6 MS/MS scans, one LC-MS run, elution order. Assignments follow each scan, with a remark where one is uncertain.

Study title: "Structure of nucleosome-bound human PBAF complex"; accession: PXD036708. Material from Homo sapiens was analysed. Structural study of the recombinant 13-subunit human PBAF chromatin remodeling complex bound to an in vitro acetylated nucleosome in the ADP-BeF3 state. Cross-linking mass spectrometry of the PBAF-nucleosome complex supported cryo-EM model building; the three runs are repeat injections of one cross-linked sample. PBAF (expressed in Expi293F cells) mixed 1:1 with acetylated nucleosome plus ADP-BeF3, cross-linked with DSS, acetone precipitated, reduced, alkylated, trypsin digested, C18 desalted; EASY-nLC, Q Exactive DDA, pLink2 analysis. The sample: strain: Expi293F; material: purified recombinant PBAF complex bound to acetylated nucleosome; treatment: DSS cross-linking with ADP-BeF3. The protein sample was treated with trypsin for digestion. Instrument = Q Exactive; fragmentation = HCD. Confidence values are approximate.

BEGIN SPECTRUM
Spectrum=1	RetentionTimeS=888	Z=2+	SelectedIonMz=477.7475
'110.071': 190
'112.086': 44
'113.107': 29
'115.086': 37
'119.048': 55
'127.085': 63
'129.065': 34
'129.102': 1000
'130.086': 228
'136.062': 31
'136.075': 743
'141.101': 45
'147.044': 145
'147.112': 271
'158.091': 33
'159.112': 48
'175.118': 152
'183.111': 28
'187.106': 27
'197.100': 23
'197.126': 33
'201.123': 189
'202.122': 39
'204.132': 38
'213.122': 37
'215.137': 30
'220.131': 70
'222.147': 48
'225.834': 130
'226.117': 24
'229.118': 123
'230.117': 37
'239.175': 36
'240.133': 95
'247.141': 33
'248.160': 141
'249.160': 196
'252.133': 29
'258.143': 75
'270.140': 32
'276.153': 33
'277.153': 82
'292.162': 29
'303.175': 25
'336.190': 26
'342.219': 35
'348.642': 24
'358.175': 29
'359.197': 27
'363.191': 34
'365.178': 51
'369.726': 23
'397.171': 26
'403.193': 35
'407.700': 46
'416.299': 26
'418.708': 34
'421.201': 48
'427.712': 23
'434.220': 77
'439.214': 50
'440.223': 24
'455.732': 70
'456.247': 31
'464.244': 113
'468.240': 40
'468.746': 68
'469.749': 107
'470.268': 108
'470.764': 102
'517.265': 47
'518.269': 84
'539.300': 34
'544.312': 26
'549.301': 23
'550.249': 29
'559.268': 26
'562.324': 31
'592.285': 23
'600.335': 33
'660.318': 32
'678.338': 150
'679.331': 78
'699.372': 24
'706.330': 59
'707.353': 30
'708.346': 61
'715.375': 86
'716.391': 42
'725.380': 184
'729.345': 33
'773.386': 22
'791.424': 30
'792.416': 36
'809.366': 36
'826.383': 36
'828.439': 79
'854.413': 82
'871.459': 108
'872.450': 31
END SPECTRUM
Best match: unidentified

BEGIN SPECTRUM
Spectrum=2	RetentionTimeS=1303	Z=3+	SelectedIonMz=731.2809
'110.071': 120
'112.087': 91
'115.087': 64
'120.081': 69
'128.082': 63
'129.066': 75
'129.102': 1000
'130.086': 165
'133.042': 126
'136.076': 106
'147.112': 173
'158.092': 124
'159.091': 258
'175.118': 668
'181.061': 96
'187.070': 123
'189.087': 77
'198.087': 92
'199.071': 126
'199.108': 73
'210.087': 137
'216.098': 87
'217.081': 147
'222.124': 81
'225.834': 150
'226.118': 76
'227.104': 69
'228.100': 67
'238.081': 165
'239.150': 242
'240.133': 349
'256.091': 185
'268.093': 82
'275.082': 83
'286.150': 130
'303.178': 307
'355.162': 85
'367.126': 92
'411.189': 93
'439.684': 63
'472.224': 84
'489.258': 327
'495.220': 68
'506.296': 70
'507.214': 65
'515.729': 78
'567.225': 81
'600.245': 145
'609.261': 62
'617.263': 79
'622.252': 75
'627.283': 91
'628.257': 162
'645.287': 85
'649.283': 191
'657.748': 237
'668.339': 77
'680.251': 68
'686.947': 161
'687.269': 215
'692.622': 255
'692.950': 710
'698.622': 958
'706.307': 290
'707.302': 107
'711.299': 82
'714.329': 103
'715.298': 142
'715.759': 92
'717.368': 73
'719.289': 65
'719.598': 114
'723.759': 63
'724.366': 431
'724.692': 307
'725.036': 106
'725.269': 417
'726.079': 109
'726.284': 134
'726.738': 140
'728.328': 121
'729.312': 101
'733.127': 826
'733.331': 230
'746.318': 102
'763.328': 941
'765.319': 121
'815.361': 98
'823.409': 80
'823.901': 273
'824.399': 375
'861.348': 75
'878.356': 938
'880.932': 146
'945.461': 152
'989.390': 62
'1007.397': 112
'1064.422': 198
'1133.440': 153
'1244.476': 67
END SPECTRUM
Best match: QKDGTDTSQS[+79.9663]GEDGGC[+57.0215]WQR (prob. 0.95); alternatively QKDGTDTS[+79.9663]QSGEDGGC[+57.0215]WQR (prob. 0.05)
Error: -3.0 ppm | Bonds covered: 12 of 18 | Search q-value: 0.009 | Protein match: Bromodomain-containing protein 7 (BRD7, Q9NPI1)
Matched peaks under the best match: {"175.118": "y1", "303.178": "y2", "489.258": "y3", "649.283": "y4", "706.307": "y5", "763.328": "y6", "878.356": "y7", "439.684": "y7^2", "1007.397": "y8", "1064.422": "y9", "680.251": "y11^2", "723.759": "y12^2", "645.287": "b6", "746.318": "b7", "657.748": "b12^2", "158.092": "y1-NH3", "286.150": "y2-NH3", "472.224": "y3-NH3", "989.390": "y8-H2O", "1133.440": "y10-H3PO4", "567.225": "y10-H3PO4^2", "239.150": "b2-H2O", "240.133": "b2-NH3", "120.081": "b2-H2O^2", "355.162": "b3-NH3", "627.283": "b6-H2O", "628.257": "b6-NH3", "728.328": "b7-H2O", "729.312": "b7-NH3", "815.361": "b8-H2O", "515.729": "b10-H3PO4^2", "698.622": "precursor-H3PO4^3", "725.269": "precursor-H2O^3", "187.070": "int(GE)", "189.087": "int(TS)", "198.087": "int(SQ-H2O)", "199.071": "int(TD-H2O)", "216.098": "int(SQ)", "217.081": "int(TD)", "275.082": "int(GGC[+57.0215])", "112.087": "imm. R-NH3", "133.042": "imm. C(cam)", "159.091": "imm. W"}

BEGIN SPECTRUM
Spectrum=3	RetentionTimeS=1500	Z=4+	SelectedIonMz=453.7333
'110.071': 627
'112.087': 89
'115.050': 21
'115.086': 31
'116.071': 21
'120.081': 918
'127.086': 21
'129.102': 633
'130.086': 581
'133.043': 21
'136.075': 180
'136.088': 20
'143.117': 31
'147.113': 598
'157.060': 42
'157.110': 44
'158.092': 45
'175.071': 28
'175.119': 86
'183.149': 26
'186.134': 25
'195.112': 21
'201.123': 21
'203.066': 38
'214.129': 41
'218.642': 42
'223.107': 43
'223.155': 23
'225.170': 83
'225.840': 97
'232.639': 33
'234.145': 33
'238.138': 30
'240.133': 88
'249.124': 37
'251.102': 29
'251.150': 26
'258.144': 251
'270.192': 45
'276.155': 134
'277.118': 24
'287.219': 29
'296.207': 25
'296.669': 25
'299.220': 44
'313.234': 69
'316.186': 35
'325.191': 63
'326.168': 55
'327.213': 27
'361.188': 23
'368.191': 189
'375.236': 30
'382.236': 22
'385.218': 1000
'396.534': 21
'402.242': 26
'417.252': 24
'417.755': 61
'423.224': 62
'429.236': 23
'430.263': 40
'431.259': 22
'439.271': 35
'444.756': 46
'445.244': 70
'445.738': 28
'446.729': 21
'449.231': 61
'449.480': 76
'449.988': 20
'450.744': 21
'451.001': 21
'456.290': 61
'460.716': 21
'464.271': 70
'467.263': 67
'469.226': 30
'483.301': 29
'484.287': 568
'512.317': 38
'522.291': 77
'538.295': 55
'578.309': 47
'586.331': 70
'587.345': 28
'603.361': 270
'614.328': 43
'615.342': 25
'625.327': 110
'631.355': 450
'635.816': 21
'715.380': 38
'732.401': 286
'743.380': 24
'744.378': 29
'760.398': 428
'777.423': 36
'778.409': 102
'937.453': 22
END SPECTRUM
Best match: RIH[+57.0215]QESELHSYLSR (prob. 0.45); alternatively [+57.0215]-RIHQESELHSYLSR (prob. 0.25)
Matched peaks under the best match: {"175.119": "y1", "375.236": "y3", "538.295": "y4", "625.327": "y5", "270.192": "b2", "464.271": "b3", "232.639": "b3^2", "296.669": "b4^2", "361.188": "b5^2", "937.453": "b7", "469.226": "b7^2", "396.534": "b9^3", "158.092": "y1-NH3", "744.378": "y6-H2O", "429.236": "y7-H2O^2", "127.086": "b2-NH3^2", "460.716": "b7-NH3^2", "449.231": "precursor-H2O^4", "449.480": "precursor-NH3^4", "110.071": "imm. H", "112.087": "imm. R-NH3", "136.075": "imm. Y"}

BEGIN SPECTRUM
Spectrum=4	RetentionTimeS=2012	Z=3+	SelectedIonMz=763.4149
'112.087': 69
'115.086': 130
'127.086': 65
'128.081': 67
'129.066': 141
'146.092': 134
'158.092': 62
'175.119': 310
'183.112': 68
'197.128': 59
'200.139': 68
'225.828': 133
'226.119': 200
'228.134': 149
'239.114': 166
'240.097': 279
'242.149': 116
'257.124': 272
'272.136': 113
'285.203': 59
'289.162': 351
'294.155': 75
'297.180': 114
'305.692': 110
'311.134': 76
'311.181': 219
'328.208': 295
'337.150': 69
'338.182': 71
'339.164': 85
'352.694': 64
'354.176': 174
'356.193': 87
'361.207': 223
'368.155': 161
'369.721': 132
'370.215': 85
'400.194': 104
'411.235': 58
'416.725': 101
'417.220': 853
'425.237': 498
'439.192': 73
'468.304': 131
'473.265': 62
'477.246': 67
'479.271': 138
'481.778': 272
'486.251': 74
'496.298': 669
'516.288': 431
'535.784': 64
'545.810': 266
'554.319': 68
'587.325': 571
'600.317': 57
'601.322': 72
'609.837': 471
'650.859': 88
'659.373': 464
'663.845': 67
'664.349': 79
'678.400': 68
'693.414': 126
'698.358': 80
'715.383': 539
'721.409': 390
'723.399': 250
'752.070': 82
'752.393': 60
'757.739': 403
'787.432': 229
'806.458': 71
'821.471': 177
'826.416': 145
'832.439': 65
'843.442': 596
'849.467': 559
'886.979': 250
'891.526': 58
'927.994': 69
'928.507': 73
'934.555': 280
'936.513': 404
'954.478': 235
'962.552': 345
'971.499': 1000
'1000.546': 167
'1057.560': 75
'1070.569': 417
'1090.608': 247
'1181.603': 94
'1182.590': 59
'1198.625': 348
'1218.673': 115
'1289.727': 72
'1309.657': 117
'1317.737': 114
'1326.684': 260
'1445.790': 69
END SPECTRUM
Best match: [+43.0058]-KRPAPQQIQQVQQQAVQNR (prob. 0.90)
Error: -1.3 ppm | Bonds covered: 16 of 18 | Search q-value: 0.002 | Protein match: SWI/SNF-related matrix-associated actin-dependent regulator of chromatin subfamily D member 1 (SMARCD1, Q96GM5)
Matched peaks: {"175.119": "y1", "289.162": "y2", "417.220": "y3", "516.288": "y4", "587.325": "y5", "715.383": "y6", "843.442": "y7", "971.499": "y8", "486.251": "y8^2", "1070.569": "y9", "535.784": "y9^2", "1198.625": "y10", "1326.684": "y11", "663.845": "y11^2", "328.208": "b2", "496.298": "b4", "297.180": "b5^2", "721.409": "b6", "361.207": "b6^2", "849.467": "b7", "425.237": "b7^2", "962.552": "b8", "481.778": "b8^2", "1090.608": "b9", "545.810": "b9^2", "1218.673": "b10", "609.837": "b10^2", "1317.737": "b11", "659.373": "b11^2", "1445.790": "b12", "723.399": "b12^2", "787.432": "b13^2", "886.979": "b15^2", "936.513": "b16^2", "1000.546": "b17^2", "1057.560": "b18^2", "158.092": "y1-NH3", "272.136": "y2-NH3", "400.194": "y3-NH3", "698.358": "y6-NH3", "826.416": "y7-NH3", "954.478": "y8-NH3", "1181.603": "y10-NH3", "1309.657": "y11-NH3", "311.181": "b2-NH3", "479.271": "b4-NH3", "352.694": "b6-NH3^2", "832.439": "b7-NH3", "416.725": "b7-NH3^2", "473.265": "b8-NH3^2", "601.322": "b10-NH3^2", "650.859": "b11-NH3^2", "927.994": "b16-NH3^2", "468.304": "a4", "693.414": "a6", "821.471": "a7", "934.555": "a8", "757.739": "precursor-NH3^3", "200.139": "int(QV-CO)", "226.119": "int(PQ)", "228.134": "int(QV)", "242.149": "int(QI)", "257.124": "int(QQ)", "354.176": "int(PQQ)", "356.193": "int(QQV)", "112.087": "imm. R-NH3", "664.349": "y11^2 M+1"}

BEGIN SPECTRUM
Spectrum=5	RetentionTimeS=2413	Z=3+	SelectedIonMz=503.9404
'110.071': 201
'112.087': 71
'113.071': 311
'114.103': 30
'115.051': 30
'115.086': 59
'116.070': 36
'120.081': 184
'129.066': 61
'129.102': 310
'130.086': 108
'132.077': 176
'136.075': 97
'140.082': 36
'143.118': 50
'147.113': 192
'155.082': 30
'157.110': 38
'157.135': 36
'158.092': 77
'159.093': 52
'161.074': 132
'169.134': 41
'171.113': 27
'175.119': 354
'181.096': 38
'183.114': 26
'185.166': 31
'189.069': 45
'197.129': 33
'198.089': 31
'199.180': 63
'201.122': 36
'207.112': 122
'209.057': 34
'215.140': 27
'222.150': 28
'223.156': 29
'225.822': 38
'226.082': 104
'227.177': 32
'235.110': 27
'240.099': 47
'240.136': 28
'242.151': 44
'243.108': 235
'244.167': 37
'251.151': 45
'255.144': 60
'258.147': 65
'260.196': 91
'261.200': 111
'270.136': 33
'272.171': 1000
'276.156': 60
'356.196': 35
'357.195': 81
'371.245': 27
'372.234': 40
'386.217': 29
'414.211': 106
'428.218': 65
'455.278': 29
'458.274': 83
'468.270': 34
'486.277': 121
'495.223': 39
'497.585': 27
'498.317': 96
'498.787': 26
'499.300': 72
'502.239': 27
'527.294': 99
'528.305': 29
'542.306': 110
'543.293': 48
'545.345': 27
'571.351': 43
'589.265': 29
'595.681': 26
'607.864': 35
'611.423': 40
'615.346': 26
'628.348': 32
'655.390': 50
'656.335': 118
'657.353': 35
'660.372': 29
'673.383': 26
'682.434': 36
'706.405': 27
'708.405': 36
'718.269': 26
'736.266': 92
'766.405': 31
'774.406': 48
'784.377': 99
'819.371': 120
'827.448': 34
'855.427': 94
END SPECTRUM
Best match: RQELEQALGIRNT[-18.0106] (prob. 0.35)
Matched peaks: {"542.306": "y5", "655.390": "y6", "414.211": "b3", "527.294": "b4", "656.335": "b5", "855.427": "b7", "428.218": "b7^2", "198.089": "y2-H2O", "708.405": "y7-H2O", "255.144": "b4-H2O^2", "386.217": "a3", "499.300": "a4", "112.087": "imm. R-NH3"}

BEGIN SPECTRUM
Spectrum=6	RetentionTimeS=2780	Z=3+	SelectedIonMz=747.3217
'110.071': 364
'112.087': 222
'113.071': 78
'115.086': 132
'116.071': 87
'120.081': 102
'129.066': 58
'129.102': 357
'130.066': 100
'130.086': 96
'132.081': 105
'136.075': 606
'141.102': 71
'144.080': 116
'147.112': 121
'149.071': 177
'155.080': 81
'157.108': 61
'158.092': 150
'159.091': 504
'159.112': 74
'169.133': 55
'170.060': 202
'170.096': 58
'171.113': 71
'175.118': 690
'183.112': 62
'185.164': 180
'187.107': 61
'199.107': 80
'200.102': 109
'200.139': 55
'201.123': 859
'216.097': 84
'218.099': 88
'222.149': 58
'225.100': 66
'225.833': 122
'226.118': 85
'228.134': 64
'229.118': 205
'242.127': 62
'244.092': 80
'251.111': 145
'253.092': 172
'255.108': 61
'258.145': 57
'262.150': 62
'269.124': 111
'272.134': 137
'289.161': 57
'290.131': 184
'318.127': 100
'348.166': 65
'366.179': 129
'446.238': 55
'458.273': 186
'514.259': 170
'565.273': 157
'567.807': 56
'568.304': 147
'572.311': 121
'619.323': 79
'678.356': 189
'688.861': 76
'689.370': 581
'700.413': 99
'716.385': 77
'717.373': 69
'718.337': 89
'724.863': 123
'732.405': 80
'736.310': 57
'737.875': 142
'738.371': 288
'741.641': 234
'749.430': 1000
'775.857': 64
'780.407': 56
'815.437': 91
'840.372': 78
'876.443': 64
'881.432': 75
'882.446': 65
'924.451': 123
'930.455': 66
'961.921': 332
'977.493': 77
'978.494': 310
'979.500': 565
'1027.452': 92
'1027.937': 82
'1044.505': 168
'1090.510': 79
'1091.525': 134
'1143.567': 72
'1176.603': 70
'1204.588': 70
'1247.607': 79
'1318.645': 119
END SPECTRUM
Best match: WMNEEDYEVNDDKNPVSR (prob. 0.99)
Error: -2.5 ppm | Bonds covered: 14 of 17 | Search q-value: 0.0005 | Protein match: SWI/SNF complex subunit SMARCC2 (SMARCC2, Q8TAQ2) | Specificity: one end was not made by the enzyme
Matched peaks: {"175.118": "y1", "262.150": "y2", "458.273": "y4", "572.311": "y5", "700.413": "y6", "815.437": "y7", "930.455": "y8", "1044.505": "y9", "1143.567": "y10", "718.337": "y12^2", "775.857": "y13^2", "840.372": "y14^2", "961.921": "y16^2", "1027.452": "y17^2", "318.127": "b2", "157.108": "y1-H2O", "158.092": "y1-NH3", "290.131": "a2", "741.641": "precursor-NH3^3", "112.087": "imm. R-NH3", "136.075": "imm. Y", "159.091": "imm. W"}